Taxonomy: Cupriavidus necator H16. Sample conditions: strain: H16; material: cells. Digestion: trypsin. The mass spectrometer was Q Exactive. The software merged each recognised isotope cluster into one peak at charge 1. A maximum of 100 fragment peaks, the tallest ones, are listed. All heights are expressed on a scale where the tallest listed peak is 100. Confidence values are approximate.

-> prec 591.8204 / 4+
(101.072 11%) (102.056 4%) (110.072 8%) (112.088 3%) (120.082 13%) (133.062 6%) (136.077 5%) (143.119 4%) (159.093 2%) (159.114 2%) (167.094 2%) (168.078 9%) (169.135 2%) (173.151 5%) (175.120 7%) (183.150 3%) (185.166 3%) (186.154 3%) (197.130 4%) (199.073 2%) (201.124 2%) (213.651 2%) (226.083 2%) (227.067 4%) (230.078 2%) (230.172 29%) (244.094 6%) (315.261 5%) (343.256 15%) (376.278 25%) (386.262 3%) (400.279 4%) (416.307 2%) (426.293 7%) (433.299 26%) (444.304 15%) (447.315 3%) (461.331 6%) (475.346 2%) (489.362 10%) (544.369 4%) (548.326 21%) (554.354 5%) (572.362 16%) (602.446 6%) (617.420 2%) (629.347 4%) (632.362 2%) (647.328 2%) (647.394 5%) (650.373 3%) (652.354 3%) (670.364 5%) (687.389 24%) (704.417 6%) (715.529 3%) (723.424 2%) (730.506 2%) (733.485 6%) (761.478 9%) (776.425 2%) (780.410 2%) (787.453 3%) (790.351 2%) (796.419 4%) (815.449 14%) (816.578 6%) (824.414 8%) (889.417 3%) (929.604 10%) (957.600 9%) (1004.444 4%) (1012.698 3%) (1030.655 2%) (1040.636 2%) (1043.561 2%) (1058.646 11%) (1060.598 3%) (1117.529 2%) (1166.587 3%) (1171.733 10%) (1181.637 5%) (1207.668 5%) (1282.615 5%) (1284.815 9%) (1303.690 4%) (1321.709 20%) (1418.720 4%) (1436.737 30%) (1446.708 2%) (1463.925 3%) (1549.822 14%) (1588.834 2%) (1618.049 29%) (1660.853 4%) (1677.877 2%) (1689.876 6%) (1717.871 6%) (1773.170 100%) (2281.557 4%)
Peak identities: 376.278 -> y1, 433.299 -> y2, 548.326 -> y3, 647.394 -> y4, 1060.598 -> y7, 1207.668 -> y8, 1321.709 -> y9, 1436.737 -> y10, 1549.822 -> y11, 1677.877 -> y12, 343.256 -> b1, 444.304 -> b2, 572.362 -> b3, 687.389 -> b4, 815.449 -> b5, 1043.561 -> b7, 1588.834 -> b11, 1717.871 -> b12, 1303.690 -> y9-H2O, 652.354 -> y9-H2O++, 1418.720 -> y10-H2O, 1660.853 -> y12-NH3, 426.293 -> b2-H2O, 554.354 -> b3-H2O, 670.364 -> b4-NH3, 315.261 -> a1, 416.307 -> a2, 544.369 -> a3, 787.453 -> a5, 1689.876 -> a12, 101.072 -> Imm-Q, 102.056 -> Imm-E, 112.088 -> Imm-R-NH3, 120.082 -> Imm-F, 230.172 -> cleaved tag
Plausible peptides:
  (+229.16)-LTQDQLDNFRQEVDGK(+229.16) [99%]
Modified residues: a TMT 6/10/11-plex tag on the N-terminus and a TMT 6/10/11-plex tag on K16; Chemical formula: C96[13C]8H168N26[15N]2O34; Calculated monoisotopic mass: 2363.2487 Da; Precursor error: +1.6 ppm; Matched intensity: 47%; Backbone bonds with an ion: 14 of 15; Species: Cupriavidus necator; Observed mass: 2363.252 Da; Order taken from the database: R10-Q11